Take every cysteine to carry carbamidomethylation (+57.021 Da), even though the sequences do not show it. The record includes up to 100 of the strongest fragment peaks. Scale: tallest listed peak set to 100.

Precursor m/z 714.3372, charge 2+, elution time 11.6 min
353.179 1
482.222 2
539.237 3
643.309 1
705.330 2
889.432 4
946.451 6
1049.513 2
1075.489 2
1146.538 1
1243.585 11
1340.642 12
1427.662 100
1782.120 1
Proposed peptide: SPPAEGPSSADVASR - 0.90
Mods: none
Theoretical neutral mass: 1426.6688 Da
Error: -6.3 ppm
Bond coverage: 6 of 14
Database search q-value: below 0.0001
Source protein: Uncharacterized protein (PDIGIT_LOCUS14163, A0A9W4URX8)
Position in protein: 496-510
Measured neutral mass: 1426.660 Da
Peaks accounted for: 353.179: b4 | 482.222: b5 | 539.237: b6 | 705.330: p-H2O 2+ | 889.432: y9 | 946.451: y10 | 1075.489: y11 | 1146.538: y12 | 1243.585: y13 | 1340.642: y14 | 1427.662: p

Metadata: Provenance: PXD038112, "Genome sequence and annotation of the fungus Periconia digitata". The specimen is from Periconia digitata. Conditions of this sample: strain: Y3 (CNCM I-4278); material: mycelium. The digestion used trypsin. The instrument in this experiment was timsTOF Pro.